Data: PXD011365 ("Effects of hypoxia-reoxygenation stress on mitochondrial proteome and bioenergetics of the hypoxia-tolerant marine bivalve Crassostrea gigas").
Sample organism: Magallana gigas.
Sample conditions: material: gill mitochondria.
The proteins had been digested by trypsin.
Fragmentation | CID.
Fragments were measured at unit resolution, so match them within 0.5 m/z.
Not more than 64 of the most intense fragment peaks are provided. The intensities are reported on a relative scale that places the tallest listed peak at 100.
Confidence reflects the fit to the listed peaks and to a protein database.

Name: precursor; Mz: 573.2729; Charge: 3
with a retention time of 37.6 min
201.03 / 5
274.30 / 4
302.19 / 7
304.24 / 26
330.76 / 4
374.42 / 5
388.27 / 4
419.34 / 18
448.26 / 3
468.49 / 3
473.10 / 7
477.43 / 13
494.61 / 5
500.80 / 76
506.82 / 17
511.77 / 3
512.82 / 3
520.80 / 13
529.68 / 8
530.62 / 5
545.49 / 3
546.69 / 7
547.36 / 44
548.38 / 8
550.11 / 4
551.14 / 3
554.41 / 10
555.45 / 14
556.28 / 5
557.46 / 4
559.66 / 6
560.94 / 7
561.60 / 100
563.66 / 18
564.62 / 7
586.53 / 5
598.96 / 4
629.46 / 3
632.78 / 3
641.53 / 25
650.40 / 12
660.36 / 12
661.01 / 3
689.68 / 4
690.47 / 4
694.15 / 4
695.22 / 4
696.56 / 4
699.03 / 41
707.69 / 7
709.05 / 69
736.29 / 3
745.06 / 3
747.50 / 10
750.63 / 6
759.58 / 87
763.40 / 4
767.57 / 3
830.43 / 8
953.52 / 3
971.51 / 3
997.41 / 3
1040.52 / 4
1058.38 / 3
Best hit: AETPWKEESIQDER (prob. 0.99)
Formula: C73H112N20O28
Error: +0.8 ppm
Share of listed intensity explained: 52%
Backbone bonds with an ion: 7 of 13
Organism: Magallana gigas
Order not shown by the fragments: A1-E2, P4-E8, E13-R14
Ions assigned: 759.58 y12²⁺, 709.05 y11²⁺, 547.36 y4, 699.03 b12-H2O²⁺, 304.24 y2, 641.53 b11-H2O²⁺, 419.34 y3, 506.82 y12³⁺, 477.43 b8-H2O²⁺, 520.80 b9-H2O²⁺, 650.40 b11²⁺, 660.36 y5 or y10²⁺, 747.50 y6, 548.38 y4 isotope, 302.19 b3, 586.53 b10²⁺, 330.76 y5²⁺, 1040.52 b9-H2O, 953.52 b8-H2O, 971.51 b8